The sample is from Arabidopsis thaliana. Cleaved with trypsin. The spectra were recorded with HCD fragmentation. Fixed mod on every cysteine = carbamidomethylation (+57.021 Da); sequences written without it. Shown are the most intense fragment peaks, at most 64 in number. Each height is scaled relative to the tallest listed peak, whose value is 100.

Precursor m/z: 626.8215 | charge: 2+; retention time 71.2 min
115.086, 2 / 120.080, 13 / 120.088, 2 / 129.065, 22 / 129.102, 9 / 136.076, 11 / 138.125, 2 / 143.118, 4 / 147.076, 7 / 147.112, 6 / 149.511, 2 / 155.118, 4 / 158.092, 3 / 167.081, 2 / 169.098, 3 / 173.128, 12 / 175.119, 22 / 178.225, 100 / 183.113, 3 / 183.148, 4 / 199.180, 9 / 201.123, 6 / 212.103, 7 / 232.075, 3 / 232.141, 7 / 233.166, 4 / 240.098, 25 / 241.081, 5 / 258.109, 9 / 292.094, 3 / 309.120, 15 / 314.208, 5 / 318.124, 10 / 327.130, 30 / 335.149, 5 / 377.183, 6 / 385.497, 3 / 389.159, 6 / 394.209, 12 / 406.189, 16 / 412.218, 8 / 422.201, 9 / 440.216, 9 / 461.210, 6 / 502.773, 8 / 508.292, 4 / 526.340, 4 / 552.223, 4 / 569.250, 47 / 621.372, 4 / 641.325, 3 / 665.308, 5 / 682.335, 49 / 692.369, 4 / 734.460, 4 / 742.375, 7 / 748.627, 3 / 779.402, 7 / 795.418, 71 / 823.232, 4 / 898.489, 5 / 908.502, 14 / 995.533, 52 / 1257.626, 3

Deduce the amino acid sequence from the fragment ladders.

The precursor, m/z 626.8215 with charge state 2+, has neutral mass 1251.628 Da.

Reading from the C-terminal end, the y series starts at water plus a proton (19.018):
y1 175.119: +156.101 = R
y2 335.149: +160.030 = C(+57.02)
y3 406.189: +71.040 = A
y4 569.250: +163.061 = Y
y5 682.335: +113.085 = L/I
y6 795.418: +113.083 = L/I
y7 908.502: +113.084 = L/I
y8 995.533: +87.031 = S
From the last y ion to the intact peptide (MH+): 257.10 = tentatively A + W, or C(+57.02) + P, or E + Q, order unknown

These steps get as far as [257.10]SLLLYACR, leaving the gaps open. Each L may be isoleucine.

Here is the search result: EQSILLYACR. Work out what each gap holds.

257.10 Da is EQ, whose residues add up to 257.101.
The peptide's calculated mass is 1251.628 Da.

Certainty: confident
What each peak is:
ion	m/z
Y immonium	136.076
y1-NH3	158.092
internal SI-CO	173.128
y1	175.119
internal SI-H2O	183.113
internal SI	201.123
internal AC	232.075
b2-H2O	240.098
b2-NH3	241.081
b2	258.109
internal SIL	314.208
y2-NH3	318.124
b3-H2O	327.130
y2	335.149
y3-NH3	389.159
y3	406.189
b4-H2O	440.216
y4-NH3	552.223
y4	569.250
y5-NH3	665.308
y5	682.335
y6	795.418
y7	908.502
y8	995.533